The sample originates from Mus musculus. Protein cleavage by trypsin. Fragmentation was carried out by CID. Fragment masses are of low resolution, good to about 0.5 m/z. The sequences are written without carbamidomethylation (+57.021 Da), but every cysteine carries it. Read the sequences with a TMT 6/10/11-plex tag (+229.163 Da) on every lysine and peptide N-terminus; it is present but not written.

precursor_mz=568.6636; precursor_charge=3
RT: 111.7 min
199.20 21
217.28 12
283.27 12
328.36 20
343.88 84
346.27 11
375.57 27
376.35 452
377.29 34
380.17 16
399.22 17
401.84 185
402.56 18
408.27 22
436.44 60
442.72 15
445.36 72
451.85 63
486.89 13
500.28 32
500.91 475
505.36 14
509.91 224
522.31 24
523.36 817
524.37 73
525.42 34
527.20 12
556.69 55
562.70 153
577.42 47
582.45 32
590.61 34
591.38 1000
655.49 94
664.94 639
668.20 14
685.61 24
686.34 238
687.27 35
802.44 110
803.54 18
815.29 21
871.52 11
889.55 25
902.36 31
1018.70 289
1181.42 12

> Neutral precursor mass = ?
1702.969 Da. Working: subtract the proton mass 1.00728 from the m/z, then multiply by 3.

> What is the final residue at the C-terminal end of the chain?
Lysine [K].

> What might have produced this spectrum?
1. VVQVFSEYFK (near certain)

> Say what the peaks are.
591.38: b8 2+, 523.36: y2, 664.94: b9 2+, 500.91: b7-H2O 2+, 376.35: y1, 1018.70: b7, 686.34: y3, 509.91: b7 2+, 401.84: b5 2+, 562.70: precursor-H2O 3+, 802.44: b5, 655.49: b4, 343.88: y3 2+, 524.37: y2 isotope, 445.36: b6 2+, 451.85: y5 2+, 436.44: b6-H2O 2+, 687.27: y3 isotope, 377.29: y1 isotope, 582.45: b8-H2O 2+, 902.36: y5, 889.55: b6, 408.27: y4 2+, 803.54: b5 isotope

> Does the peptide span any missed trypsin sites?
No site was missed.

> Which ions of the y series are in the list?
y1, y2, y3, y4 and y5.